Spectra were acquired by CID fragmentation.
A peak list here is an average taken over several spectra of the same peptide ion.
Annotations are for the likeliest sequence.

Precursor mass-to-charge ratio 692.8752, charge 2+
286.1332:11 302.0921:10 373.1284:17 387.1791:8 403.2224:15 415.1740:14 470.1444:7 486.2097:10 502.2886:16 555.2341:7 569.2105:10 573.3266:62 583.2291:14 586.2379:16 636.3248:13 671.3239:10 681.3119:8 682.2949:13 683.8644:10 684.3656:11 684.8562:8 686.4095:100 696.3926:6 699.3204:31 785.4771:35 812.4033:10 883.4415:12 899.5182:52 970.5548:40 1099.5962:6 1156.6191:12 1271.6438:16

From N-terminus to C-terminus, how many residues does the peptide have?
It contains 14 residues.

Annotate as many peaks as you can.
y4+: 403.2224
y5+: 502.2886
y6+: 573.3266
y7+: 686.4095
y8+: 785.4771
y9+: 899.5182
y10+: 970.5548
y11+: 1099.5962
y12+: 1156.6191
y13+: 1271.6438
y13++: 636.3248
b3+: 286.1332
b4+: 415.1740
b5+: 486.2097
b7+: 699.3204
b8+: 812.4033
b9+: 883.4415
b6-NH3+: 583.2291
b7-H2O+: 681.3119
b7-NH3+: 682.2949
a4+: 387.1791
a7+: 671.3239
precursor-H2O++: 683.8644
internal N[+0.9840]GE: 302.0921
internal N[+0.9840]GEA: 373.1284
precursor-H2O++ iso1: 684.3656
precursor-H2O++ iso2: 684.8562

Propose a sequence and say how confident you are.
IN[+0.9840]GEANVIAVNAAK
Conf.: 0.99

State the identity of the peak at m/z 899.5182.
The annotation at m/z 899.5182 is y9+, which stands for the last 9 residues (NVIAVNAAK), charge 1+.

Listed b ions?
b3, b4, b5, b7, b8 and b9.